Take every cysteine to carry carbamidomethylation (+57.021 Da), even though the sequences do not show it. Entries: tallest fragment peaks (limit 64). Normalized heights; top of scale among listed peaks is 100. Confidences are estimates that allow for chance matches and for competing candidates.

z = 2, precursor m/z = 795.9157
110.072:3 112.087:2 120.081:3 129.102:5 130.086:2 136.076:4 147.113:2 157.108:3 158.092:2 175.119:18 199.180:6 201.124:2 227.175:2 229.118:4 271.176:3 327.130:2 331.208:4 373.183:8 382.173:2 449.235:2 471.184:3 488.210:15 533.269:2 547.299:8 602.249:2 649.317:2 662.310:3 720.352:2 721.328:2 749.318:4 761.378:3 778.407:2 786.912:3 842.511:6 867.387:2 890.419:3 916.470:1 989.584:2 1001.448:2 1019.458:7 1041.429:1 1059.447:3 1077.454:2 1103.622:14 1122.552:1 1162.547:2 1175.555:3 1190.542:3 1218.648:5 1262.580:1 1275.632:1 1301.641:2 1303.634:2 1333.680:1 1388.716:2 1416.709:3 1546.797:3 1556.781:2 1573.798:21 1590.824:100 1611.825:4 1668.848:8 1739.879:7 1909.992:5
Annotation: 175.119 is y1, 842.511 is y8, 989.584 is y9, 1103.622 is y10, 1218.648 is y11, 1333.680 is y12, 373.183 is b3, 488.210 is b4, 602.249 is b5, 749.318 is b6, 1077.454 is b10, 1190.542 is b11, 1303.634 is b12, 1416.709 is b13, 157.108 is y1-H2O, 158.092 is y1-NH3, 271.176 is y2-NH3, 471.184 is b4-NH3, 1059.447 is b10-H2O, 721.328 is a6, 1162.547 is a11, 1275.632 is a12, 1388.716 is a13, 786.912 is precursor-H2O²⁺, 1590.824 is precursor, 112.087 is immonium R-NH3, 120.081 is immonium F
Sequence: RTDDNFPGSSIILR, confident
Mods: none
Monoisotopic mass: 1589.8162 Da
Intensity explained: 62%
Bonds covered: 9 of 13
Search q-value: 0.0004
Precursor neutral mass: 1589.817 Da

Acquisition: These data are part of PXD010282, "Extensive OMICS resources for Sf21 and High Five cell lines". The study covers Spodoptera frugiperda and Trichoplusia ni. Sample details: strain: Sf21; material: cells; extract: tryptic peptides, high pH reversed-phase prefractionated; method: MaxQuant Andromeda peak list, HCD FTMS. Enzyme used for proteolysis: trypsin. Note that fragments of known charge are reported as if singly charged.